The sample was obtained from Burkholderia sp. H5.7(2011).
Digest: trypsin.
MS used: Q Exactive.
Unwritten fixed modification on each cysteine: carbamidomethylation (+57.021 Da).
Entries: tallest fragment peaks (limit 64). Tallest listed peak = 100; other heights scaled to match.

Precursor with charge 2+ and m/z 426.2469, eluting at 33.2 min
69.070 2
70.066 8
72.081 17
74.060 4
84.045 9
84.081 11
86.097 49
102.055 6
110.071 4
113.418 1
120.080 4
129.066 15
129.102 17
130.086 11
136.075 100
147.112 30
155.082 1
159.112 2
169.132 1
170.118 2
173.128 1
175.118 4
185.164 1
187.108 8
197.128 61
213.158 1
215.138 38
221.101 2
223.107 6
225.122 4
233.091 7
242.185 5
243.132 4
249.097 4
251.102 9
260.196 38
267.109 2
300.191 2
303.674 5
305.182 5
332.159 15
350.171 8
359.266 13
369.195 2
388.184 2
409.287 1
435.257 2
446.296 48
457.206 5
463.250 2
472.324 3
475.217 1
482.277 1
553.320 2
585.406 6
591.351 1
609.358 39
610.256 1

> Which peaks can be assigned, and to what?
72.081 imm. V | 84.045 imm. E-H2O | 84.081 imm. K-NH3 | 86.097 imm. L/I | 102.055 a1 | 129.102 y1-H2O | 130.086 y1-NH3 | 136.075 imm. Y | 147.112 y1 | 159.112 int SV-CO | 185.164 int VL-CO | 187.108 int SV | 213.158 int VL | 215.138 a2 | 223.107 int YS-CO | 225.122 b2-H2O | 233.091 int YS-H2O | 242.185 y2-H2O | 243.132 b2 | 251.102 int YS | 260.196 y2 | 300.191 int SVL | 305.182 y5^2 | 332.159 int YSV-H2O | 350.171 int YSV | 359.266 y3 | 388.184 b3-H2O | 446.296 y4 | 463.250 int IYSV | 475.217 b4-H2O | 591.351 y5-H2O | 609.358 y5

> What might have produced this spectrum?
1. EIYSVLK, very high

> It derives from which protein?
Leucine--tRNA ligase (leuS, A0ABN5CYG0, Burkholderia cepacia), residues 710 to 716.

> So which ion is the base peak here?
Identity of m/z 136.075: imm. Y - the immonium ion of tyrosine.

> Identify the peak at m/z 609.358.
The ion at m/z 609.358 is y5, corresponding to the last 5 residues (YSVLK), charge 1+.

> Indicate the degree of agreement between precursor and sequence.
m/z calculated: 426.2473. Resulting error: -0.9 ppm.